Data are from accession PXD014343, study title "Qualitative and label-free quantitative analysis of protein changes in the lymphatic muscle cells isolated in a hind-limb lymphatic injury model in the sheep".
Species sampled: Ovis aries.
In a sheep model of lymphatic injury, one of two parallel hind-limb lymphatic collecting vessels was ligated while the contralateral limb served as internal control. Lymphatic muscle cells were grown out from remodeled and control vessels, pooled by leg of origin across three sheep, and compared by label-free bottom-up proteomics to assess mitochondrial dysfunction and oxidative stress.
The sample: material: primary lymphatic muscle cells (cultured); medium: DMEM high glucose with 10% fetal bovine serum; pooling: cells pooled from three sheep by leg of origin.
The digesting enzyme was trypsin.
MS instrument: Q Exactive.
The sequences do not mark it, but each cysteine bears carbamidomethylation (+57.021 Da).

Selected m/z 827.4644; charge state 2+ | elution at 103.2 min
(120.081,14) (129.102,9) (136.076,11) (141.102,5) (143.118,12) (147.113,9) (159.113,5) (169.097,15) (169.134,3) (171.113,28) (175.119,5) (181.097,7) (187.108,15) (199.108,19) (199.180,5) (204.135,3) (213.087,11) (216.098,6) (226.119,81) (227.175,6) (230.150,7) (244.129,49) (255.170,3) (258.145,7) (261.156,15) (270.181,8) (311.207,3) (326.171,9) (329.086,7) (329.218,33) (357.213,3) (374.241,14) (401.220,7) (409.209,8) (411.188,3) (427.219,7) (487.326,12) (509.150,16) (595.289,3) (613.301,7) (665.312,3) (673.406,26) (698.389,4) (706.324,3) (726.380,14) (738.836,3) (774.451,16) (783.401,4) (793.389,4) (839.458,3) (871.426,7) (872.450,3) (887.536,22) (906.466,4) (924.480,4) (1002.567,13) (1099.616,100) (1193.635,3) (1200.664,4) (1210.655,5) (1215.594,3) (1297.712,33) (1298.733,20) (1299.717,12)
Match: VSGLPTPDLTWLLGGK
Match confidence: almost certain
Modifications: none
Formula: C77H124N18O22
Precursor mass error: +0.3 ppm
Intensity explained: 77%
Backbone bonds with an ion: 14 of 15
Neutral mass: 1652.914 Da
Stretches of unproven order: V1-S2
Labelled peaks: 147.113 [y1], 204.135 [y2], 261.156 [y3], 374.241 [y4], 487.326 [y5], 673.406 [y6], 774.451 [y7], 887.536 [y8], 1002.567 [y9], 1099.616 [y10], 1200.664 [y11], 1297.712 [y12], 187.108 [b2], 244.129 [b3], 357.213 [b4], 129.102 [y1-H2O], 169.097 [b2-H2O], 226.119 [b3-H2O], 159.113 [a2], 329.218 [a4], 143.118 [internal-GL-CO], 171.113 [internal-GL], 181.097 [internal-PT-H2O], 199.108 [internal-PT], 199.180 [internal-LL-CO], 213.087 [internal-PD], 227.175 [internal-LL], 258.145 [internal-SGL], 326.171 [internal-PDL], 401.220 [internal-LTW], 411.188 [internal-PTPD], 427.219 [internal-TPDL], 613.301 [internal-PDLTW], 726.380 [internal-PDLTWL]